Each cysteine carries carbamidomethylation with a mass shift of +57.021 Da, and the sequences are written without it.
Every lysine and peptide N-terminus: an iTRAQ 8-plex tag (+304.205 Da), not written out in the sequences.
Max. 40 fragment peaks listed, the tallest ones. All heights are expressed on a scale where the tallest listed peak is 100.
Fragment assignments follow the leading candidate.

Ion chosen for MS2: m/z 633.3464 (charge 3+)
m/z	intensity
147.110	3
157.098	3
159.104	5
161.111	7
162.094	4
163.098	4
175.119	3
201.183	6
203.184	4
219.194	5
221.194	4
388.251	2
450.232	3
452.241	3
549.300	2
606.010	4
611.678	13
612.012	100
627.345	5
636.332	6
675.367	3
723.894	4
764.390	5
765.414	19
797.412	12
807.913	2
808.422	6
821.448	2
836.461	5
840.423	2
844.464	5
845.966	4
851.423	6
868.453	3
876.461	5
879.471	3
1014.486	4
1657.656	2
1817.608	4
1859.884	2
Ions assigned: no ion series assigned
Plausible peptides: no confident match
Precursor neutral mass: 1897.017 Da

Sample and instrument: The sample was obtained from Phaeodactylum tricornutum. Sample details: material: cells; fraction: fraction 4. Source instrument: LTQ Orbitrap Velos.